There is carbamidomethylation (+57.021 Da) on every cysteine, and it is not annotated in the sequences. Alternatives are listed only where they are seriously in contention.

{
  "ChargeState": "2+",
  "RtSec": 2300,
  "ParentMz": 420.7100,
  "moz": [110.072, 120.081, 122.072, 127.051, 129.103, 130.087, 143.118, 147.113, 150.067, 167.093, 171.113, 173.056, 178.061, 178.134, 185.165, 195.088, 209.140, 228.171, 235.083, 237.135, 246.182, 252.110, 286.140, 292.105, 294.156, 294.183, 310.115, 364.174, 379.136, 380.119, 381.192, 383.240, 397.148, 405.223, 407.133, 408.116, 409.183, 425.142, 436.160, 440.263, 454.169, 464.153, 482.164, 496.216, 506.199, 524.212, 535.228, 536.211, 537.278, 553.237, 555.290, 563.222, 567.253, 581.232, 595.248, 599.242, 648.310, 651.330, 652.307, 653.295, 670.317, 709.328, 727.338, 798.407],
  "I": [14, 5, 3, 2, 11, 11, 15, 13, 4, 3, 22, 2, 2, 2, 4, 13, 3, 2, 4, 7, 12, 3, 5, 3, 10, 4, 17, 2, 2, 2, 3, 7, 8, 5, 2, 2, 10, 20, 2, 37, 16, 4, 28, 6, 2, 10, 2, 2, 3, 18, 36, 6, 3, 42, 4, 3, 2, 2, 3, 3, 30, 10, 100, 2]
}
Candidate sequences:
1. LGDDGHVK	highly likely, 90%
Mods: none
Molecular formula: C35H57N11O13
Mass error: -9.8 ppm
Intensity explained: 67%
Cleavages seen: 7 of 7
From protein: Calcium/calmodulin-dependent protein kinase kinase 1 (CAMKK1, Q8N5S9)
Species: Homo sapiens
Observed mass: 839.405 Da
Residues the ladder does not order: none
Labelled peaks: immonium H (110.072), y1-H2O (129.103), y1-NH3 (130.087), a2 (143.118), y1 (147.113), GH-CO internal (167.093), b2 (171.113), GD internal (173.056), GH internal (195.088), HV-CO internal (209.140), y2-H2O (228.171), HV internal (237.135), y2 (246.182), b3 (286.140), GHV internal (294.156), DGH internal (310.115), y7++ (364.174), y3 (383.240), DGHV internal (409.183), DDGH internal (425.142), y4 (440.263), y5-H2O (537.278), y5 (555.290), a6 (567.253), b6 (595.248), y6-H2O (652.307), y6-NH3 (653.295), y6 (670.317), y7-H2O (709.328), y7 (727.338)

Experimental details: In terms of species, the sample is from Homo sapiens. Ion dissociation was performed by HCD.